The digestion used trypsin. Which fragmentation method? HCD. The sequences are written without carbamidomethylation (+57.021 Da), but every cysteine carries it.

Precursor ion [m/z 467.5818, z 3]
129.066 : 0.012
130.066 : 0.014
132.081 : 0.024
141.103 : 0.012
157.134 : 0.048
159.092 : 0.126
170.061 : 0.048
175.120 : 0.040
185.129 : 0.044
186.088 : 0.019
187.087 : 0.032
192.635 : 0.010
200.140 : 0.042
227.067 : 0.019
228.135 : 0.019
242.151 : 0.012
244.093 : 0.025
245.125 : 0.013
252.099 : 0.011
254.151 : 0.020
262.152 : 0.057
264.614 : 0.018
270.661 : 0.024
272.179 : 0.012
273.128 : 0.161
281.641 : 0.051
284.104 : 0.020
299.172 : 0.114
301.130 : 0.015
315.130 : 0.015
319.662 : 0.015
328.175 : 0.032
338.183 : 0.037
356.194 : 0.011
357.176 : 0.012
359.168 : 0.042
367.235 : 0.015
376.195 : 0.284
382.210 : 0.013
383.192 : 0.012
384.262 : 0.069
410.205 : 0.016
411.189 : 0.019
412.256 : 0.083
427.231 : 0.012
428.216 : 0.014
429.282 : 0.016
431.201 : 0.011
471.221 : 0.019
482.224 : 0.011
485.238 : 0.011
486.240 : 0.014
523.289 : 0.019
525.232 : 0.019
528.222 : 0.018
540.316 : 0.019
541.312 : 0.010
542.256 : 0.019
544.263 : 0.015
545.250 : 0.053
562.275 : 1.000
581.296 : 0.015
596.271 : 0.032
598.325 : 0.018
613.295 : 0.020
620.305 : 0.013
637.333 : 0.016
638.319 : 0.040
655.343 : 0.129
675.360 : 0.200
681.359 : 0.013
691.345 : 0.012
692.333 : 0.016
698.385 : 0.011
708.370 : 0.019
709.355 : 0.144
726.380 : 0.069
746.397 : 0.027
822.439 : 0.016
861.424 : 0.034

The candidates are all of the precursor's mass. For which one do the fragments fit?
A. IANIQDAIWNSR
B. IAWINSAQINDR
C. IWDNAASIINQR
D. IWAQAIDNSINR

A fits best.

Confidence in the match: very strong, 99%
Ions assigned: a2 = 157.134 | W immonium = 159.092 | y1 = 175.120 | b2 = 185.129 | int(AN) = 186.088 | int(NI-CO) = 200.140 | int(NI) = 228.135 | int(IQ) = 242.151 | int(QD) = 244.093 | y2-NH3 = 245.125 | y2 = 262.152 | y4-NH3^2 = 273.128 | y4^2 = 281.641 | b3 = 299.172 | int(WN) = 301.130 | int(QDA) = 315.130 | y5^2 = 338.183 | int(NIQ) = 356.194 | int(IQD) = 357.176 | y3-NH3 = 359.168 | y3 = 376.195 | a4 = 384.262 | b4 = 412.256 | int(ANIQ) = 427.231 | int(IQDA) = 428.216 | int(NIQD) = 471.221 | y8-H2O^2 = 486.240 | b5-NH3 = 523.289 | b5 = 540.316 | y4-H2O = 544.263 | y4-NH3 = 545.250 | y4 = 562.275 | b6-H2O = 637.333 | b6-NH3 = 638.319 | b6 = 655.343 | y5 = 675.360 | a7 = 698.385 | b7-H2O = 708.370 | b7-NH3 = 709.355 | b7 = 726.380 | y6 = 746.397 | b8-NH3 = 822.439 | y7 = 861.424